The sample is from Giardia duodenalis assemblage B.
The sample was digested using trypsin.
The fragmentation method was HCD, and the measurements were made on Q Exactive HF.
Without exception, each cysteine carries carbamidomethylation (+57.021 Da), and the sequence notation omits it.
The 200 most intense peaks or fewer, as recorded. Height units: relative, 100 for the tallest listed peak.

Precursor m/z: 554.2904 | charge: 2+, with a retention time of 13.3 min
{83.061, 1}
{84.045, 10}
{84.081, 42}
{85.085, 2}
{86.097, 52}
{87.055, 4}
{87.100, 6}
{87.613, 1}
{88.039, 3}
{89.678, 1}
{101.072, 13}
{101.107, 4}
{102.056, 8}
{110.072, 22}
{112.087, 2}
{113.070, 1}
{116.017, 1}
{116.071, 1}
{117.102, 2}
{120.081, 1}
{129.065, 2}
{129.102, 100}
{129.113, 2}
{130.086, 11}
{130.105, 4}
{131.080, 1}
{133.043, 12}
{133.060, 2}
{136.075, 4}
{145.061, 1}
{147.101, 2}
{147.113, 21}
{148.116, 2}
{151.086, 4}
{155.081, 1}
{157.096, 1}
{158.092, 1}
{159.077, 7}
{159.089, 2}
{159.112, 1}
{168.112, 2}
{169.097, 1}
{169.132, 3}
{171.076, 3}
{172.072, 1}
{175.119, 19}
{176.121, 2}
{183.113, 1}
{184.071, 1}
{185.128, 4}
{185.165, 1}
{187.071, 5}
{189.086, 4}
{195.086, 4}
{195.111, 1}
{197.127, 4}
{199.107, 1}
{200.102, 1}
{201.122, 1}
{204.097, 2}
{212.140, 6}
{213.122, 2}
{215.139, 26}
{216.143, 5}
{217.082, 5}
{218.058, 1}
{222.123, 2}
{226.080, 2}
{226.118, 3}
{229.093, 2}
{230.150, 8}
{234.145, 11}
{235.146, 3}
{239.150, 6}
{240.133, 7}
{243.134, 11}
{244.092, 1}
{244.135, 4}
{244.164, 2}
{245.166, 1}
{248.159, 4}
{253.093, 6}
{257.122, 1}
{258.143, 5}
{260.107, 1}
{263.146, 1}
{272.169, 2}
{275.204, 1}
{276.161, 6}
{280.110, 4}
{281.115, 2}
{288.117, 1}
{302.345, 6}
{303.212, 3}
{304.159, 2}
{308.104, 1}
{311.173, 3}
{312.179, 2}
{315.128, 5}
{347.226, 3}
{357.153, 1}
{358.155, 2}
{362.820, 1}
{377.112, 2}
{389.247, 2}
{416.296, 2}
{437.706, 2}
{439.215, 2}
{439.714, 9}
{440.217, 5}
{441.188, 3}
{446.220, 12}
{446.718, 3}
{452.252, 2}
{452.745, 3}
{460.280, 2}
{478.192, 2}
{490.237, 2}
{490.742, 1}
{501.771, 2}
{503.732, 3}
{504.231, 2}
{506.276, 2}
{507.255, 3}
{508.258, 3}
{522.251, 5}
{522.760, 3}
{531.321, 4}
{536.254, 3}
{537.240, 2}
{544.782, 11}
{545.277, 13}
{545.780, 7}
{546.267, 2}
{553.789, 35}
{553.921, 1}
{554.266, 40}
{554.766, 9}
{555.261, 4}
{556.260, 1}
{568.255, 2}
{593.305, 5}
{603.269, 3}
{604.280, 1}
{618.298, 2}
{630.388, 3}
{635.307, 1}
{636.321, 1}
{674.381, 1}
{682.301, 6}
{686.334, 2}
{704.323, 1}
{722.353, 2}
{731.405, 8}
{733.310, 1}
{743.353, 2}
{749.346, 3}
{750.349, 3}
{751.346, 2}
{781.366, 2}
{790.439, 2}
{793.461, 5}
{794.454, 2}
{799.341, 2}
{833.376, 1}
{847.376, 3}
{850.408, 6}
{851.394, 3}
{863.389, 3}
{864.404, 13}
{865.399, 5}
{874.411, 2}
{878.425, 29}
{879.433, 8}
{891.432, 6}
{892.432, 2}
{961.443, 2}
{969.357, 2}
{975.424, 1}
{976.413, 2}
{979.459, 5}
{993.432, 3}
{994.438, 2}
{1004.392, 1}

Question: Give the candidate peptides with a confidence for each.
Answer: KTPVNEYEK
Confidence: 99%

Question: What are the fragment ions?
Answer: y1-H2O+ at 129.10; imm. K-NH3 at 84.08; y7+ at 878.43; y1+ at 147.11; parent-H2O++ at 545.28; y1-NH3+ at 130.09; imm. E-H2O at 84.05; y7++ at 439.71; y7+ iso1 at 879.43; imm. E at 102.06; b2+ at 230.15; parent-H2O++ iso1 at 545.78; y2+ at 276.16; y5+ at 682.30; b2-H2O+ at 212.14; y7++ iso1 at 440.22; y2-H2O+ at 258.14; y8+ at 979.46; y1-H2O+ iso1 at 130.11; a1+ at 101.11; imm. Y at 136.08; imm. N at 87.06; imm. K-NH3 iso1 at 85.09; y3+ at 439.22; b2-NH3+ at 213.12; y4+ at 568.26; b8+ at 961.44; y8++ at 490.24; y6+ at 781.37; y1+ iso1 at 148.12; y8++ iso1 at 490.74

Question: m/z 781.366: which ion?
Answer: The m/z 781.366 peak is y6+, meaning the last 6 residues (VNEYEK), charge 1+.

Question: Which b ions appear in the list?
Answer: b2 and b8.